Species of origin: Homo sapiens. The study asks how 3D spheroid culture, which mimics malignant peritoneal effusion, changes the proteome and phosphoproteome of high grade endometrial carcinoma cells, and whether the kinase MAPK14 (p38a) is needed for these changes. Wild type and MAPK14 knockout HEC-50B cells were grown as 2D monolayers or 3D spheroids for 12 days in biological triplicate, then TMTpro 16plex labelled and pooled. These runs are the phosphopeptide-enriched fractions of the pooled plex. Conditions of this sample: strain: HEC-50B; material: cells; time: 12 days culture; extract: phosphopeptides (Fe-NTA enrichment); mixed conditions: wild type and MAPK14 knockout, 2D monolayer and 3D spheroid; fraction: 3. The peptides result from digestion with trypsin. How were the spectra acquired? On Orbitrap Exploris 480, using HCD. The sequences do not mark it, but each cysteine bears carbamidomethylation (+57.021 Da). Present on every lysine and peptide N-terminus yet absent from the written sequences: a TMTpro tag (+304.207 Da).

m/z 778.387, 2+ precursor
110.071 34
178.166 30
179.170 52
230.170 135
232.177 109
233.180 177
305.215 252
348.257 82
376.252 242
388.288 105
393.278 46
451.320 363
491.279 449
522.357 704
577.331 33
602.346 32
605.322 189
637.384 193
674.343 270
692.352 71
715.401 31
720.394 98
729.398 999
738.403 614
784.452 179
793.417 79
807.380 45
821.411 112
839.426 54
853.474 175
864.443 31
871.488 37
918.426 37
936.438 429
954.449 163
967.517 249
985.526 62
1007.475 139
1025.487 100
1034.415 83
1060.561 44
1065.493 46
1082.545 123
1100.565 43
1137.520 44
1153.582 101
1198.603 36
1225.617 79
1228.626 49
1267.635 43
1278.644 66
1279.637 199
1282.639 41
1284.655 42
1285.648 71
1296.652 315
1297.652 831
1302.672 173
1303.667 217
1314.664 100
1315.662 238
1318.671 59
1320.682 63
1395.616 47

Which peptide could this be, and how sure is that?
{"ADNS(ph)FDAK": "99%"}

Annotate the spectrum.
451.320 (y1) | 522.357 (y2) | 637.384 (y3) | 784.452 (y4) | 1065.493 (y6) | 376.252 (b1) | 491.279 (b2) | 605.322 (b3) | 1034.415 (b6) | 853.474 (y5-H3PO4) | 967.517 (y6-H3PO4) | 1082.545 (y7-H3PO4) | 674.343 (b4-H3PO4) | 821.411 (b5-H3PO4) | 936.438 (b6-H3PO4) | 1007.475 (b7-H3PO4) | 348.257 (a1) | 577.331 (a3) | 729.398 (parent-H3PO4++) | 305.215 (intact tag)

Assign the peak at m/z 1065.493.
That's y6 at m/z 1065.493, in other words the last 6 residues (NSFDAK), charge 1+.